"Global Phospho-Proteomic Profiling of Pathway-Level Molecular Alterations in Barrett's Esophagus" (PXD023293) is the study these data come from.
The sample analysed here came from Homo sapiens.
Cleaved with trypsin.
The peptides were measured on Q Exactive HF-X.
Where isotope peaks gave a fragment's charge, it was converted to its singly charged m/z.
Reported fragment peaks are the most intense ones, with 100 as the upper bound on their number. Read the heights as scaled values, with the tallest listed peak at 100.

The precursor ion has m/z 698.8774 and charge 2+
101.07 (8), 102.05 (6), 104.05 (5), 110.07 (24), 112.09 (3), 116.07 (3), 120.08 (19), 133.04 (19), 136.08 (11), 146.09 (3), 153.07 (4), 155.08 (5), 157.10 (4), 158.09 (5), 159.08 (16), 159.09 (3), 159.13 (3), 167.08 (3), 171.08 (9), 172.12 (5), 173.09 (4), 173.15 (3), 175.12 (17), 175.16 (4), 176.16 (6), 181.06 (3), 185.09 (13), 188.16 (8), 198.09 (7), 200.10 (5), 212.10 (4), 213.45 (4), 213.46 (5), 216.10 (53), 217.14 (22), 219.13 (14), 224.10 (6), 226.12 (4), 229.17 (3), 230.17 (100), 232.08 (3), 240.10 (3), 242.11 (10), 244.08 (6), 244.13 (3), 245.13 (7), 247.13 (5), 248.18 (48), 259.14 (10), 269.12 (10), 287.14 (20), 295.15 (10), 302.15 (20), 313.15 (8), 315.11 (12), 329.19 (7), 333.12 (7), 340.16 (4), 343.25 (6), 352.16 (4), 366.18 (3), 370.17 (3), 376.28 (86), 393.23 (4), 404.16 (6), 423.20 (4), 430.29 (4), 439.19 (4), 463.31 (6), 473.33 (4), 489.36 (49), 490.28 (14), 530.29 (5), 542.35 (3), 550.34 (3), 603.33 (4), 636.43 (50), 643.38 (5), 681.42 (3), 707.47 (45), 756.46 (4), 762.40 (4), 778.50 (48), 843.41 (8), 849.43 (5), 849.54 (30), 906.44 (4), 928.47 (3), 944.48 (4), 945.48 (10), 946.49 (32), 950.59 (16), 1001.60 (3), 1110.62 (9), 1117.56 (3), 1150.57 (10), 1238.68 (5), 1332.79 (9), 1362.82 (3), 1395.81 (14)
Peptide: SAGAC[Carbamidomethyl]TAAAFLK[TMT6plex]
Probability correct: 99%
PTMs: carbamidomethylation on C5 and a TMT 6/10/11-plex tag on K12
Formula: C58[13C]4H102N15[15N]O18S
Monoisotopic mass: 1395.7383 Da
Share of listed intensity explained: 54%
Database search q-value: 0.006
Protein match: Cytosol aminopeptidase (LAP3, P28838)
Position in protein: 458-469
Protein's organism: Homo sapiens
Annotation: F immonium at 120.08 | C(cam) immonium at 133.04 | b2 at 159.08 | b3-H2O at 198.09 | internal-AGA at 200.10 | b3 at 216.10 | internal-TAA-H2O at 226.12 | cleaved tag at 230.17 | internal-TAA at 244.13 | a4 at 259.14 | b4-H2O at 269.12 | b4 at 287.14 | internal-AC[Carbamidomethyl]T-H2O at 315.11 | internal-AC[Carbamidomethyl]T at 333.12 | y1 at 376.28 | internal-AC[Carbamidomethyl]TA at 404.16 | y2 at 489.36 | y3 at 636.43 | y4 at 707.47 | y5 at 778.50 | y6 at 849.54 | y7 at 950.59 | y8 at 1110.62 | y10 at 1238.68